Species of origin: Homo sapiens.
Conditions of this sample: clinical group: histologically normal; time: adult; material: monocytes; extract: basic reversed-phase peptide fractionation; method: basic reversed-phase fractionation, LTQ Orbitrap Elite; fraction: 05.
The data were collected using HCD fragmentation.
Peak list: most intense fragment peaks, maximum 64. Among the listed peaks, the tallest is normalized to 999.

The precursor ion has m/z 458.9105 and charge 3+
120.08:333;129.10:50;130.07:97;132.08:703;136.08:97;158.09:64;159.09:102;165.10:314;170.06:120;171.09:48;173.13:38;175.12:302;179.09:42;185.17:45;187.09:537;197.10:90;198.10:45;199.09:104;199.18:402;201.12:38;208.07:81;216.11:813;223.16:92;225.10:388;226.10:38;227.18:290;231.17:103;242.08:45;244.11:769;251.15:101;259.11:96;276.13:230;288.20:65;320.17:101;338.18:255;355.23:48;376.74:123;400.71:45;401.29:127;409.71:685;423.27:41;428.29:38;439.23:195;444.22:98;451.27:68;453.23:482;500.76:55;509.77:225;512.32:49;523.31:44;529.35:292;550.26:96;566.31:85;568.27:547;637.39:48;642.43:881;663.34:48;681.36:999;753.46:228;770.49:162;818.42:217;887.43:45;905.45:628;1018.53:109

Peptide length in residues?
11 residues in total.

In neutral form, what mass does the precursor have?
1373.710 Da, calculated as (m/z − 1.00728) × 3.

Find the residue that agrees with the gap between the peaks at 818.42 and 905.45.
Here the gap is 87.03, a match for serine (S) with its residue mass of 87.03.

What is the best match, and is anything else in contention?
GWILSHLETYR (very strong, 99%)

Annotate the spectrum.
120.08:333 [?];129.10:50 [?];130.07:97 [?];132.08:703 [?];136.08:97 [immonium Y];158.09:64 [y_1-NH3];159.09:102 [immonium W];165.10:314 [?];170.06:120 [?];171.09:48 [?];173.13:38 [int. LS-CO];175.12:302 [y_1];179.09:42 [?];185.17:45 [?];187.09:537 [?];197.10:90 [int. SH-CO];198.10:45 [?];199.09:104 [?];199.18:402 [int. IL-CO];201.12:38 [int. LS];208.07:81 [?];216.11:813 [a_2];223.16:92 [int. HL-CO];225.10:388 [int. SH];226.10:38 [b_2-H2O];227.18:290 [int. IL];231.17:103 [?];242.08:45 [?];244.11:769 [b_2];251.15:101 [int. HL];259.11:96 [?];276.13:230 [?];288.20:65 [?];320.17:101 [y_2-H2O];338.18:255 [y_2];355.23:48 [?];376.74:123 [?];400.71:45 [y_6-H2O²⁺];401.29:127 [?];409.71:685 [y_6²⁺];423.27:41 [?];428.29:38 [?];439.23:195 [y_3];444.22:98 [y_7-H2O²⁺];451.27:68 [int. ILSH];453.23:482 [y_7²⁺];500.76:55 [y_8-H2O²⁺];509.77:225 [y_8²⁺];512.32:49 [?];523.31:44 [?];529.35:292 [?];550.26:96 [y_4-H2O];566.31:85 [y_9²⁺];568.27:547 [y_4];637.39:48 [?];642.43:881 [?];663.34:48 [y_5-H2O];681.36:999 [y_5];753.46:228 [?];770.49:162 [?];818.42:217 [y_6];887.43:45 [y_7-H2O];905.45:628 [y_7];1018.53:109 [y_8]

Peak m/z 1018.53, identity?
m/z 1018.53 is identified as y_8, representing the last 8 residues (LSHLETYR), charge 1+.

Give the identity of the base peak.
m/z 681.36 is labelled y_5, which refers to the last 5 residues (LETYR), charge 1+.

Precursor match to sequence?
The computed m/z is 458.9103; the error is therefore +0.4 ppm.

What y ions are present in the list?
y1, y2, y3, y4, y5, y6, y7, y8 and y9.